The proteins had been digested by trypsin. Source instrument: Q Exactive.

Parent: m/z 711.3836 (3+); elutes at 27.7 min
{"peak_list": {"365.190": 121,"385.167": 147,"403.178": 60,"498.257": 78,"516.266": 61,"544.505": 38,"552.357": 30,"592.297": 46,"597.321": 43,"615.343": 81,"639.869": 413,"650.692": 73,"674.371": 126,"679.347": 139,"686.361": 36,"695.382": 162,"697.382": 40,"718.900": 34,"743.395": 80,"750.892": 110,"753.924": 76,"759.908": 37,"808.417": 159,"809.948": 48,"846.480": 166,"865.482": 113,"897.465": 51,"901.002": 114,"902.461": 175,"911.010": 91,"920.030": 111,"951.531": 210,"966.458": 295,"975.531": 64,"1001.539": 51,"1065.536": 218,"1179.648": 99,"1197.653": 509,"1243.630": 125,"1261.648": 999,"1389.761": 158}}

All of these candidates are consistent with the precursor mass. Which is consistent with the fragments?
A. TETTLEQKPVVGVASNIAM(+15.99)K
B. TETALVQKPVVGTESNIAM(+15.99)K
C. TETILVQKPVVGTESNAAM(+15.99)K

(B)
Per candidate, the matched b and y ions number 4 for A, 14 for B and 3 for C.

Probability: 0.99
Fragment ions:
- y3, 365.190
- y6, 679.347
- y9, 966.458
- y10, 1065.536
- y12, 1261.648
- y13, 1389.761
- y13(2+), 695.382
- y16(2+), 865.482
- y17(2+), 901.002
- y18(2+), 951.531
- b4, 403.178
- b5, 516.266
- b6, 615.343
- b7, 743.395
- y9-CH4SO, 902.461
- y12-CH4SO, 1197.653
- y12-H2O, 1243.630
- y13-H2O(2+), 686.361
- y14-NH3(2+), 750.892
- b4-H2O, 385.167
- b5-H2O, 498.257
- b6-H2O, 597.321